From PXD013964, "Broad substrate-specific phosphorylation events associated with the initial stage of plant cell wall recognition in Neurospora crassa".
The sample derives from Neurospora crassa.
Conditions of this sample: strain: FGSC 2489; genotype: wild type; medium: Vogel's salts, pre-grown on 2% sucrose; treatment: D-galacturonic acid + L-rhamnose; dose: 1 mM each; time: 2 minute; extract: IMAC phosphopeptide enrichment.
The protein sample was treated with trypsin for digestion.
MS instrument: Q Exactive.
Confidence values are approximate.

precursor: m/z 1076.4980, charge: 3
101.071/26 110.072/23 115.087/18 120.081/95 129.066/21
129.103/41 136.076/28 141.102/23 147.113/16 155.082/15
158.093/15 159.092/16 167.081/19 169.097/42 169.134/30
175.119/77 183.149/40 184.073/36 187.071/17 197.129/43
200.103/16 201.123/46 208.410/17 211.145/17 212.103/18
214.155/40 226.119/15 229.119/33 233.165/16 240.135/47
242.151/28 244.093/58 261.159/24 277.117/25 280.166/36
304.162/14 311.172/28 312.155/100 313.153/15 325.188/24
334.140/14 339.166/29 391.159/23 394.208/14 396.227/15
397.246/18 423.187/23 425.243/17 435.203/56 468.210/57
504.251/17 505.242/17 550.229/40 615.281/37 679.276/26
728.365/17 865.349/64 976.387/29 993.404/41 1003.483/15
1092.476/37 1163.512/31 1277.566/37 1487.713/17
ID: QIGGEFLFEPVDIQS[Phospho]PINAVQWEDMER
Reliability: 90%
Mods: phosphorylation on S15
Formula: C141H212N35O48PS
Monoisotopic mass: 3226.4682 Da
Bonds covered: 12 of 26
Matched peaks:
* 101.071 = a1
* 120.081 = immonium F
* 158.093 = y1-17
* 159.092 = immonium W
* 169.134 = int(PV-28)
* 175.119 = y1
* 183.149 = int(PI-28)
* 187.071 = int(GE)
* 197.129 = int(PV)
* 201.123 = int(DI-28)
* 211.145 = int(PI)
* 214.155 = a2
* 229.119 = int(DI)
* 233.165 = int(FL-28)
* 242.151 = b2
* 244.093 = int(GGE)
* 261.159 = int(FL)
* 277.117 = int(EF)
* 304.162 = y2
* 312.155 = int(PVD)
* 325.188 = int(PIN)
* 334.140 = int(GEF)
* 339.166 = b4-17
* 391.159 = int(GGEF)
* 396.227 = int(PINA)
* 425.243 = int(PVDI)
* 435.203 = y3
* 468.210 = b5-17
* 550.229 = y4
* 615.281 = b6-17
* 679.276 = y5
* 728.365 = b7-17
* 865.349 = y6
* 976.387 = y7-17
* 993.404 = y7
* 1003.483 = b9-18
* 1092.476 = y8
* 1163.512 = y9
* 1277.566 = y10
* 1487.713 = y12